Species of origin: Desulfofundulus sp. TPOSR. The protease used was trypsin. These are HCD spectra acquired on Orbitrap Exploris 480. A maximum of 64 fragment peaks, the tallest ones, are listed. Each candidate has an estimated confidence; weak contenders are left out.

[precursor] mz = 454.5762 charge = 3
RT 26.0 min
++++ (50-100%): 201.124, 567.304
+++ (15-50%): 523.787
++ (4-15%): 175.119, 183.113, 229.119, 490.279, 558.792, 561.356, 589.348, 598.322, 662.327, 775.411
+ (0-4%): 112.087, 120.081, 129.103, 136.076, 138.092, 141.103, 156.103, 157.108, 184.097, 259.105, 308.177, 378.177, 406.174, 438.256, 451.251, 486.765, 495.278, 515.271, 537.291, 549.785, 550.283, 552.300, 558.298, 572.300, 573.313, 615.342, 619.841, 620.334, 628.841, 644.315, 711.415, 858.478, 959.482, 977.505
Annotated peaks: y1 +R = 175.119; y4^2 +FHR = 308.177; y6^2 +FL = 438.256; y7^2 +N = 495.278; y8^2 +G = 523.787; y9^2 +S = 567.304; b2 +DL = 229.119; y1-18 = 157.108; y3-17 = 451.251; y4-17 = 598.322; y6-17 = 858.478; y7-17^2 = 486.765; y8-17^2 = 515.271; y9-18^2 = 558.298; y9-17^2 = 558.792; a2 = 201.124; internal-SGN = 259.105; internal-SGNF = 406.174; immonium R-17 = 112.087; immonium F = 120.081
Best match: DLSGNFLFHRR
Confidence: very strong, 99%
Modified residues: none
Formula: C61H92N20O16
Calculated mass: 1360.7000 Da
Precursor error: +5.0 ppm
Intensity explained: 75%
Backbone bonds with an ion: 6 of 10
Protein match: ATP-dependent helicase/nuclease subunit A (addA, A0A1M6H9V7)
Residues whose order the peaks leave open: D1-L2, F6-L7, F8-R10